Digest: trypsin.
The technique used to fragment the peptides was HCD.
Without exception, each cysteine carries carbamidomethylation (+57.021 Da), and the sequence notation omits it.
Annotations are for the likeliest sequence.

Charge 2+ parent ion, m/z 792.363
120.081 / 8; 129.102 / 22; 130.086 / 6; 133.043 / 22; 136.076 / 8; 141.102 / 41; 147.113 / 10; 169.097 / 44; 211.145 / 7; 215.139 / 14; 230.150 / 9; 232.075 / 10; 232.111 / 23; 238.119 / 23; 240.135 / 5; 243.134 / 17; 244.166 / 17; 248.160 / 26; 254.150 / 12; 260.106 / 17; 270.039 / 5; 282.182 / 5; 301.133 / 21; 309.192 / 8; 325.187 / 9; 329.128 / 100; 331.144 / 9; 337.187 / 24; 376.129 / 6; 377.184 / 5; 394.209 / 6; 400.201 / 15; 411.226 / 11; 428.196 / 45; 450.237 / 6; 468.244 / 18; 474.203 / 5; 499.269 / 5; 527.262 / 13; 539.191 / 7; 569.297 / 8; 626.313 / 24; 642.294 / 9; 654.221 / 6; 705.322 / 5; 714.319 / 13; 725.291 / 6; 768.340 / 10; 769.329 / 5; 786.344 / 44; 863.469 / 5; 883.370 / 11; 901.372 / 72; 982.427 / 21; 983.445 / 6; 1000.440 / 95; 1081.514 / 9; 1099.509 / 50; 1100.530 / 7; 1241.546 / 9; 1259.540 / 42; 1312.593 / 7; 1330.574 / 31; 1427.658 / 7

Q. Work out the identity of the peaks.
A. 147.113: y1+ +K | 248.160: y2+ +T | 411.226: y3+ +Y | 468.244: y4+ +G | 569.297: y5+ +T | 626.313: y6+ +G | 786.344: y7+ +C | 901.372: y8+ +D | 1000.440: y9+ +V | 1099.509: y10+ +V | 1259.540: y11+ +C | 1330.574: y12+ +A | 714.319: y13++ +P | 254.150: b2+ +(carb)-LP | 325.187: b3+ +A | 130.086: y1-NH3+ | 230.150: y2-H2O+ | 450.237: y4-H2O+ | 768.340: y7-H2O+ | 883.370: y8-H2O+ | 982.427: y9-H2O+ | 129.102: a1+ | 141.102: int PA-CO | 169.097: int PA | 232.075: int AC | 232.111: int CV-CO | 260.106: int CV | 329.128: int PAC | 331.144: int ACV | 376.129: int CGTG | 428.196: int PACV | 474.203: int CVVD | 527.262: int PACVV | 642.294: int PACVVD | 133.043: immonium C(cam) | 136.076: immonium Y

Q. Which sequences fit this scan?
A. (carb)-LPACVVDCGTGYTK (firm)

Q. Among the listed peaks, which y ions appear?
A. y1, y2, y3, y4, y5, y6, y7, y8, y9, y10, y11, y12 and y13.

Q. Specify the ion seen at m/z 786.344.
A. The m/z 786.344 peak is y7+, meaning the last 7 residues (CGTGYTK), charge 1+.

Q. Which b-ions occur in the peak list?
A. b2 and b3.

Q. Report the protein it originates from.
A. Actin-related protein 3 (ACTR3, P61158), residues 5 to 18.